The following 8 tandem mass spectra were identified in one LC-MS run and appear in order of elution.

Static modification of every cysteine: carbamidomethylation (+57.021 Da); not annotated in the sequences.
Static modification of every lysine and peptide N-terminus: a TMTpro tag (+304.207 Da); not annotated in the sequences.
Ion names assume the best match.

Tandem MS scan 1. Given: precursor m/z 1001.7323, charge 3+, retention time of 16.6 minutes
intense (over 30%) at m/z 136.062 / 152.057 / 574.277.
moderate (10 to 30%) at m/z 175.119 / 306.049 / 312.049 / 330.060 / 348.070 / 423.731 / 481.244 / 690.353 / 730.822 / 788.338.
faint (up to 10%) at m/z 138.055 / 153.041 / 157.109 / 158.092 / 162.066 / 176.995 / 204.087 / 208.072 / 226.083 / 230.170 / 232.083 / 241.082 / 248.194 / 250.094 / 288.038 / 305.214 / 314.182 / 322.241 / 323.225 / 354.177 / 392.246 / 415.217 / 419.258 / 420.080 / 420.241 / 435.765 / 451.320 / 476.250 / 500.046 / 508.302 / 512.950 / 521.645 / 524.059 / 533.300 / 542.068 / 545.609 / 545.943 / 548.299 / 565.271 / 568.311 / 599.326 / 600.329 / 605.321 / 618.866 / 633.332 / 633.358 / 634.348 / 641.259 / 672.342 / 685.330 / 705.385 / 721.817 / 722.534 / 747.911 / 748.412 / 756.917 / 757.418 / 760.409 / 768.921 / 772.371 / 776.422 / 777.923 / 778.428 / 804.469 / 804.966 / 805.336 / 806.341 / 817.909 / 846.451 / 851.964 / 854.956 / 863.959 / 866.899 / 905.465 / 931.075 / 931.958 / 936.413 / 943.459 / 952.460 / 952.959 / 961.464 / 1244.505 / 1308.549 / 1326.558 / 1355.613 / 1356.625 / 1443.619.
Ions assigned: 175.119 = y1+ +R, 633.332 = y7+, 690.353 = y8+ +G, 846.451 = y9+ +R, 423.731 = y9++, 481.244 = y10++ +D, 574.277 = y12++ +GE, 419.258 = b1+ +N, 533.300 = b2+ +N, 634.348 = b3+ +T, 705.385 = b4+ +A, 776.422 = b5+ +A, 157.109 = y1-H2O+, 158.092 = y1-NH3+, 314.182 = y3-NH3+, 672.342 = y8-H2O+, 415.217 = y9-NH3++, 565.271 = y12-H2O++, 730.822 = y15-H3PO4++, 305.214 = whole tag
Peptide candidates: {"NNTAADT[Phospho]EDEES[Phospho]DGEDRGGGTSGVR": "very high, 98%"}
Modifications: phosphorylation on T7 and phosphorylation on S12 | Calculated monoisotopic mass: 3002.1736 Da | Taxon: Mus musculus | Measured neutral mass: 3002.175 Da

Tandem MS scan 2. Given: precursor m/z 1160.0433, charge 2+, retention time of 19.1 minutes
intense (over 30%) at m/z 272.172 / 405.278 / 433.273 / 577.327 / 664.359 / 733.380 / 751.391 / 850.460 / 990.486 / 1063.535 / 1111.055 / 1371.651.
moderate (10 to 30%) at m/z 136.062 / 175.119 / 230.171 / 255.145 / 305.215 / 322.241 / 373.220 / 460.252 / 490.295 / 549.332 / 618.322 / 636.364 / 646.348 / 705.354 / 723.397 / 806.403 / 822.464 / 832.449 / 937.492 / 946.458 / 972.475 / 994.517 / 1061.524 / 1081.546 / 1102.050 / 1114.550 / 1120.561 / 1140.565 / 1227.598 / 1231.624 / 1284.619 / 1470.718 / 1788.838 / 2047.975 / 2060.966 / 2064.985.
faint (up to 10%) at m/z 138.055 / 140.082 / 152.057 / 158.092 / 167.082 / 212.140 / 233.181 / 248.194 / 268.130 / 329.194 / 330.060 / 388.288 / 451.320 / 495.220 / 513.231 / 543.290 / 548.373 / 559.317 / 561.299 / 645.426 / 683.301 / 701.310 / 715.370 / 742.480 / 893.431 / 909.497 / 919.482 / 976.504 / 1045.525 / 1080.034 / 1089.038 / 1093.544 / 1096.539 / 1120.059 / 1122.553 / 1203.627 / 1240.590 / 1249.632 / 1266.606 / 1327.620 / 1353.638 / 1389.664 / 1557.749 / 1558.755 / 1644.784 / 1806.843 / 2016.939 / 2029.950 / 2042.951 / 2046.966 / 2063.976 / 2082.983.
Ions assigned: 175.119 = y1+ +R, 272.172 = y2+ +P, 373.220 = y3+ +T, 460.252 = y4+ +S, 561.299 = y5+ +T, 618.322 = y6+ +G, 705.354 = y7+ +S, 806.403 = y8+ +T, 893.431 = y9+ +S, 990.486 = y10+ +P, 1061.524 = y11+ +A, 433.273 = b1+ +Q, 490.295 = b2+ +G, 577.327 = b3+ +S, 664.359 = b4+ +S, 751.391 = b5+ +S, 850.460 = b6+ +V, 937.492 = b7+ +S, 994.517 = b8+ +G, 158.092 = y1-NH3+, 255.145 = y2-NH3+, 543.290 = y5-H2O+, 972.475 = y10-H2O+, 1140.565 = y12-H2O+, 1227.598 = y13-H3PO4+, 1284.619 = y14-H3PO4+, 1371.651 = y15-H3PO4+, 1470.718 = y16-H3PO4+, 1557.749 = y17-H3PO4+, 1644.784 = y18-H3PO4+, 1788.838 = y20-H3PO4+, 559.317 = b3-H2O+, 646.348 = b4-H2O+, 733.380 = b5-H2O+, 832.449 = b6-H2O+, 919.482 = b7-H2O+, 976.504 = b8-H2O+, 1063.535 = b9-H3PO4+, 1231.624 = b11-H3PO4+, 405.278 = a1+, 549.332 = a3+, 636.364 = a4+, 723.397 = a5+, 822.464 = a6+, 909.497 = a7+, 1111.055 = precursor-H3PO4++, 305.215 = whole tag, 1558.755 = y17-H3PO4+ isotope
Peptide candidates: {"QGSSSVSGS[Phospho]PAPSTSGTSTPR": "high, 85%", "QGSSSVSGSPAPS[Phospho]TSGTSTPR": "very low, 10%"}
Same sequence; the site is what is uncertain.
Modifications: phosphorylation on S9 | Calculated monoisotopic mass: 2318.0712 Da | Taxon: Mus musculus | Measured neutral mass: 2318.072 Da

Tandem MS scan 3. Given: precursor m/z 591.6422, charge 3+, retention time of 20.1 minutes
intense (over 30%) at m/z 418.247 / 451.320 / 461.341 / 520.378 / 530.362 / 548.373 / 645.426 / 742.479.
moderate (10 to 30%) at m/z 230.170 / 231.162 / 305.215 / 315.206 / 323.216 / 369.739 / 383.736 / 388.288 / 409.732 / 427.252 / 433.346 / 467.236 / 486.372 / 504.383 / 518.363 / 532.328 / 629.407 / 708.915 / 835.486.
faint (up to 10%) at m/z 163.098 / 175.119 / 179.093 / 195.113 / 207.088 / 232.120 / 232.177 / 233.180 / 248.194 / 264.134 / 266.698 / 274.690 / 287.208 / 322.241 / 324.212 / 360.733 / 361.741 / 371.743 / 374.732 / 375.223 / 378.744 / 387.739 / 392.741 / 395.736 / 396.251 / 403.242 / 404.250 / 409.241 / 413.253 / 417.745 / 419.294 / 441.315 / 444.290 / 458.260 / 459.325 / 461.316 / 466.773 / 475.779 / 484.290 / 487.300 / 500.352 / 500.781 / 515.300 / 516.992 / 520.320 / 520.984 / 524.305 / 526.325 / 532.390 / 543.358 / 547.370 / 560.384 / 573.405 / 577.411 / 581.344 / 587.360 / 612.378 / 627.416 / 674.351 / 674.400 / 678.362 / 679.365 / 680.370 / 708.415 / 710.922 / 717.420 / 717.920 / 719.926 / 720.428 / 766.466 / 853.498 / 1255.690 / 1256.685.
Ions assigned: 451.320 = y1+ +K, 548.373 = y2+ +P, 274.690 = y2++, 645.426 = y3+ +P, 323.216 = y3++, 742.479 = y4+ +P, 371.743 = y4++, 461.316 = b1+ +R, 231.162 = b1++, 560.384 = b2+ +V, 530.362 = y2-H2O+, 627.416 = y3-H2O+, 543.358 = b2-NH3+, 629.407 = b3-H3PO4+, 315.206 = b3-H3PO4++, 766.466 = b4-H3PO4+, 383.736 = b4-H3PO4++, 467.236 = b5-H3PO4++, 532.390 = a2+, 305.215 = whole tag
Peptide candidates: {"RVS[Phospho]HS[Phospho]PPPK": "very high, 99%"}
Modifications: phosphorylation on S3 and phosphorylation on S5 | Calculated monoisotopic mass: 1771.9033 Da | Taxon: Mus musculus | Measured neutral mass: 1771.905 Da

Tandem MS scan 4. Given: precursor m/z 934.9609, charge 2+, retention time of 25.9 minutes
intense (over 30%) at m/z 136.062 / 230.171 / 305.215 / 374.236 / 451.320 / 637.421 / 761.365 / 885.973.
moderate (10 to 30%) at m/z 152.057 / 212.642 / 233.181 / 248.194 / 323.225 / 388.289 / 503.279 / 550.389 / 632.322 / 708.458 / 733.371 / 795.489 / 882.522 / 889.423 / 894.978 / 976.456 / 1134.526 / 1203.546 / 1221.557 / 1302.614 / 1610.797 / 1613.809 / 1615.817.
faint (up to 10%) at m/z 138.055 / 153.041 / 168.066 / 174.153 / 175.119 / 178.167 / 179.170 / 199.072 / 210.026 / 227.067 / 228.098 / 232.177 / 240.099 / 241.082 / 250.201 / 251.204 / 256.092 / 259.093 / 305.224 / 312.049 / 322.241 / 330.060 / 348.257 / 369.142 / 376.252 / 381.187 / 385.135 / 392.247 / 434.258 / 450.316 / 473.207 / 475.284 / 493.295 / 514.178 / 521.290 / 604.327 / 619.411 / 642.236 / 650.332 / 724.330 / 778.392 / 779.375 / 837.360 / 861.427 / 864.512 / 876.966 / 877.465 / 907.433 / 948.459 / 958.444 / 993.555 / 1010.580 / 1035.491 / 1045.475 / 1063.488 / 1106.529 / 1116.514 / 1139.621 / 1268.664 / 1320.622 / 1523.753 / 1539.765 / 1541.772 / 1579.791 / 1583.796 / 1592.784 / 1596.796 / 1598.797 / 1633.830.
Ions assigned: 451.320 = y1+ +K, 550.389 = y2+ +V, 637.421 = y3+ +S, 708.458 = y4+ +A, 795.489 = y5+ +S, 882.522 = y6+ +S, 1010.580 = y7+ +Q, 1139.621 = y8+ +E, 1268.664 = y9+ +E, 619.411 = y3-H2O+, 864.512 = y6-H2O+, 993.555 = y7-NH3+, 503.279 = b2-H3PO4+, 632.322 = b3-H3PO4+, 761.365 = b4-H3PO4+, 889.423 = b5-H3PO4+, 976.456 = b6-H3PO4+, 1063.488 = b7-H3PO4+, 1134.526 = b8-H3PO4+, 1221.557 = b9-H3PO4+, 1320.622 = b10-H3PO4+, 885.973 = precursor-H3PO4++, 305.215 = whole tag
Peptide candidates: {"S[Phospho]EEEQSSASVK": "very high, 99%"}
Modifications: phosphorylation on S1 | Calculated monoisotopic mass: 1867.9061 Da | Taxon: Mus musculus | Measured neutral mass: 1867.907 Da

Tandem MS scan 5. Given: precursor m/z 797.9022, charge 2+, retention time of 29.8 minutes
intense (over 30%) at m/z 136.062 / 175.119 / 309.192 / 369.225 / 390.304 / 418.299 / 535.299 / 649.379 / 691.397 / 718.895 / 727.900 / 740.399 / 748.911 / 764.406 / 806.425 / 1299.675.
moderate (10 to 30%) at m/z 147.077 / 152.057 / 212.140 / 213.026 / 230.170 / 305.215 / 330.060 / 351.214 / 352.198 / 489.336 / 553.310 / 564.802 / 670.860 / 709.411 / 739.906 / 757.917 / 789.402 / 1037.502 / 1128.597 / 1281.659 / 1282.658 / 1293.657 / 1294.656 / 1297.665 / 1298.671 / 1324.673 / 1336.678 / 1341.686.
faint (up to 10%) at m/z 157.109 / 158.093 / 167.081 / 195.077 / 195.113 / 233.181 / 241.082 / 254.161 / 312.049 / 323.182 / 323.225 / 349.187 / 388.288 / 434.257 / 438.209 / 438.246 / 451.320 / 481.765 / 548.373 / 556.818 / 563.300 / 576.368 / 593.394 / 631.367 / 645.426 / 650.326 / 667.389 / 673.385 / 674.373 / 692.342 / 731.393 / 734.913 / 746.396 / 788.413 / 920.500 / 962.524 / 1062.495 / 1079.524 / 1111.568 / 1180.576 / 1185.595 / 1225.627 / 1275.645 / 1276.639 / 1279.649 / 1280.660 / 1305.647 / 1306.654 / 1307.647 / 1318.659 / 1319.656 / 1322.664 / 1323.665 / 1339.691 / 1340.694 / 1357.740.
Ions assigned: 175.119 = y1+ +R, 369.225 = y3+ +PP, 418.299 = b1+ +L, 489.336 = b2+ +A, 576.368 = b3+ +S, 691.397 = b4+ +D, 806.425 = b5+ +D, 962.524 = b6+ +R, 481.765 = b6++, 157.109 = y1-H2O+, 158.093 = y1-NH3+, 254.161 = y2-H2O+, 351.214 = y3-H2O+, 352.198 = y3-NH3+, 438.246 = y4-H3PO4+, 535.299 = y5-H3PO4+, 1079.524 = y10-H3PO4+, 673.385 = b4-H2O+, 788.413 = b5-H2O+, 1128.597 = b8-H3PO4+, 564.802 = b8-H3PO4++, 390.304 = a1+, 548.373 = a3+, 748.911 = precursor-H3PO4++, 305.215 = whole tag
Peptide candidates: {"LASDDRPS[Phospho]PPR": "very high, 99%"}
Modifications: phosphorylation on S8 | Calculated monoisotopic mass: 1593.7837 Da | Taxon: Mus musculus | Measured neutral mass: 1593.790 Da

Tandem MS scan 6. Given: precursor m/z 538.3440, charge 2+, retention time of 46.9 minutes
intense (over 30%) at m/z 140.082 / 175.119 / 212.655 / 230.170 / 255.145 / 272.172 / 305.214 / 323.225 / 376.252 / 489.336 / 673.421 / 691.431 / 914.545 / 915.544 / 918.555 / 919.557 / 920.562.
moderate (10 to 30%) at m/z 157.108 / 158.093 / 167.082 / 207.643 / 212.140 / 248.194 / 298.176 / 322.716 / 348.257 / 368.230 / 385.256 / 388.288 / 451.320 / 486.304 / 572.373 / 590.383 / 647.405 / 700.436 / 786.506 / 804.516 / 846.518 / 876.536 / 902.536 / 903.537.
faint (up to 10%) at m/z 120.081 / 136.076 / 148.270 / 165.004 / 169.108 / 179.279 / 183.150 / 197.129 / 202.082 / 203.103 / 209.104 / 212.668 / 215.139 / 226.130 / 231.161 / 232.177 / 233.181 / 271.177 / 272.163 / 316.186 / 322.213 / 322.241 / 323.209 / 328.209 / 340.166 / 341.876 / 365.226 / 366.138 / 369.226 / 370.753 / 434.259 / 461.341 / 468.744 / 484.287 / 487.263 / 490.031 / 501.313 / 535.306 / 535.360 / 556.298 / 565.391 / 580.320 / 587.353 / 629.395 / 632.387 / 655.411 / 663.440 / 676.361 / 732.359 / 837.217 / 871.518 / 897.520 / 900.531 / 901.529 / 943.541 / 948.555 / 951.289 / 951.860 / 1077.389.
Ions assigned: 175.119 = y1+ +R, 272.172 = y2+ +P, 385.256 = y3+ +L, 486.304 = y4+ +T, 587.353 = y5+ +T, 700.436 = y6+ +I, 376.252 = b1+ +A, 489.336 = b2+ +I, 590.383 = b3+ +T, 691.431 = b4+ +T, 804.516 = b5+ +L, 157.108 = y1-H2O+, 158.093 = y1-NH3+, 255.145 = y2-NH3+, 368.230 = y3-NH3+, 572.373 = b3-H2O+, 673.421 = b4-H2O+, 786.506 = b5-H2O+, 348.257 = a1+, 461.341 = a2+, 663.440 = a4+, 298.176 = internal ITT-H2O, 316.186 = internal ITT, 305.214 = whole tag
Peptide candidates: {"AITTLPR": "very high, 99%"}
Modifications: only the fixed ones | Calculated monoisotopic mass: 1074.6722 Da | Taxon: Mus musculus | Measured neutral mass: 1074.673 Da

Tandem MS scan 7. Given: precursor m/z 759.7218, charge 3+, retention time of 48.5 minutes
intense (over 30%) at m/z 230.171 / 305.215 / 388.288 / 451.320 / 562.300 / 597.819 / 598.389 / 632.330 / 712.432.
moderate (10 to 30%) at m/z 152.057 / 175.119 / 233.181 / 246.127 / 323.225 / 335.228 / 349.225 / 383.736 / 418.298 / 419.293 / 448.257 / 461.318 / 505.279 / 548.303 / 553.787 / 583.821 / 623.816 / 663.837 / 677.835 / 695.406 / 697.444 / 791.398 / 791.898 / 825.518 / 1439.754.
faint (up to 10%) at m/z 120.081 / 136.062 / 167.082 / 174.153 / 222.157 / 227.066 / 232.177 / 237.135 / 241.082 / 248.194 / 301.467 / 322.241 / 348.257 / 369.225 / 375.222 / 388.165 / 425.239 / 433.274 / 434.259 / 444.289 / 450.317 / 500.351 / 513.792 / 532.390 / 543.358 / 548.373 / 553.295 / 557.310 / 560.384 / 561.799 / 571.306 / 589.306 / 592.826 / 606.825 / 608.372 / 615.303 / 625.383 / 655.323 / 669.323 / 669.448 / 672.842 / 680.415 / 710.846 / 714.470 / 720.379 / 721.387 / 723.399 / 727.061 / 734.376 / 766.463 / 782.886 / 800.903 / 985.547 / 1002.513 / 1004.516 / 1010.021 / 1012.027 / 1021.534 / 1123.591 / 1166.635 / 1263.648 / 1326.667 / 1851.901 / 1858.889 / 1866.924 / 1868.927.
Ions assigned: 451.320 = y1+ +K, 598.389 = y2+ +F, 712.432 = y3+ +N, 825.518 = y4+ +I, 985.547 = y5+ +C, 461.318 = b1+ +R, 560.384 = b2+ +V, 697.444 = b3+ +H, 349.225 = b3++, 695.406 = y3-NH3+, 543.358 = b2-NH3+, 680.415 = b3-NH3+, 766.463 = b4-H3PO4+, 383.736 = b4-H3PO4++, 448.257 = b5-H3PO4++, 505.279 = b6-H3PO4++, 1123.591 = b7-H3PO4+, 562.300 = b7-H3PO4++, 597.819 = b8-H3PO4++, 677.835 = b9-H3PO4++, 734.376 = b10-H3PO4++, 791.398 = b11-H3PO4++, 532.390 = a2+, 669.448 = a3+, 727.061 = precursor-H3PO4+++, 237.135 = internal VH, 388.165 = internal CIN, 120.081 = imm(F), 305.215 = whole tag, 791.898 = b11-H3PO4++ isotope
Peptide candidates: {"RVHS[Phospho]ENNACINFK": "very high, 99%"}
Modifications: phosphorylation on S4 | Calculated monoisotopic mass: 2276.1382 Da | Taxon: Mus musculus | Measured neutral mass: 2276.144 Da

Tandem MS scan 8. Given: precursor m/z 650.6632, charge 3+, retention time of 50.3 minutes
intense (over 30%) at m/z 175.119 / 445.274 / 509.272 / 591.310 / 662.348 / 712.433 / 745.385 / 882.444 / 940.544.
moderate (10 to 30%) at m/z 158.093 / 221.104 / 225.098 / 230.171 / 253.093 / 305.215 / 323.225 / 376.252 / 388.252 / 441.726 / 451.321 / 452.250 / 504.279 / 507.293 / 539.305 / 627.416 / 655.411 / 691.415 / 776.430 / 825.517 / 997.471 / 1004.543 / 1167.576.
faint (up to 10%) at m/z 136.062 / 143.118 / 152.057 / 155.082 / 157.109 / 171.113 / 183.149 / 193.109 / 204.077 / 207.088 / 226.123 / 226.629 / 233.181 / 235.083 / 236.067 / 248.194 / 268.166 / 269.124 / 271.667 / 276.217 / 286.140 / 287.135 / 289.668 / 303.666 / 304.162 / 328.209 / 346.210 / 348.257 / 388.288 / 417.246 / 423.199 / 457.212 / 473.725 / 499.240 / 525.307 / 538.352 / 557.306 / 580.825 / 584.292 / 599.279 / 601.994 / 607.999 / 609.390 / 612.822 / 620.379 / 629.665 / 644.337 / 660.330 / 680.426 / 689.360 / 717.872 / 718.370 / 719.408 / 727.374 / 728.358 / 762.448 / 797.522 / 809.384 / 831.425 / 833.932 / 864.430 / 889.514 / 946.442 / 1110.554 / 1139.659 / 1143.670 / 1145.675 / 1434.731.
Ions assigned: 175.119 = y1+ +R, 304.162 = y2+ +E, 417.246 = y3+ +I, 504.279 = y4+ +S, 591.310 = y5+ +S, 662.348 = y6+ +A, 809.384 = y7+ +M[Oxidation], 946.442 = y8+ +H, 473.725 = y8++, 452.250 = b1+ +M[Oxidation], 509.272 = b2+ +G, 719.408 = b4+ +PL, 776.430 = b5+ +G, 889.514 = b6+ +L, 1004.543 = b7+ +D, 157.109 = y1-H2O+, 158.093 = y1-NH3+, 287.135 = y2-NH3+, 644.337 = y6-H2O+, 745.385 = y7-CH4SO+, 882.444 = y8-CH4SO+, 441.726 = y8-CH4SO++, 997.471 = y9-CH4SO+, 1110.554 = y10-CH4SO+, 1167.576 = y11-CH4SO+, 1434.731 = y14-CH4SO+, 445.274 = b2-CH4SO+, 655.411 = b4-CH4SO+, 712.433 = b5-CH4SO+, 825.517 = b6-CH4SO+, 940.544 = b7-CH4SO+, 691.415 = a4+, 268.166 = internal GPL, 286.140 = internal GLD, 423.199 = internal GLDH, 305.215 = whole tag
Peptide candidates: {"M[Oxidation]GPLGLDHM[Oxidation]ASSIER": "very high, 99%"}
Modifications: oxidation on M1 and oxidation on M9 | Calculated monoisotopic mass: 1948.9671 Da | Taxon: Mus musculus | Measured neutral mass: 1948.968 Da

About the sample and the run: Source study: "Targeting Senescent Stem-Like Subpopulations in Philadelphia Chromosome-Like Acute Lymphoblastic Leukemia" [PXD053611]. Sample organism: Mus musculus. The study looks for mechanisms of therapeutic escape in CRLF2-rearranged Ph-like acute lymphoblastic leukemia patient-derived xenografts treated in vivo with the JAK inhibitor ruxolitinib. Leukemia cells harvested at five treatment timepoints from two xenograft models were combined in one TMT16 phosphoproteomics pool. The pool was fractionated, and each run is one fraction. Recorded for this sample: run type: fraction series; material: leukemia cells from xenograft; health: CRLF2-rearranged Ph-like B-cell acute lymphoblastic leukemia; treatment: ruxolitinib in vivo; extract: TiO2 phosphopeptide enrichment; mixed channels: ruxolitinib 0, 3, 7, 28, 56 days in two xenograft models; fraction: 12. The sample was digested using trypsin. Instrument: Q Exactive HF; fragmentation: HCD.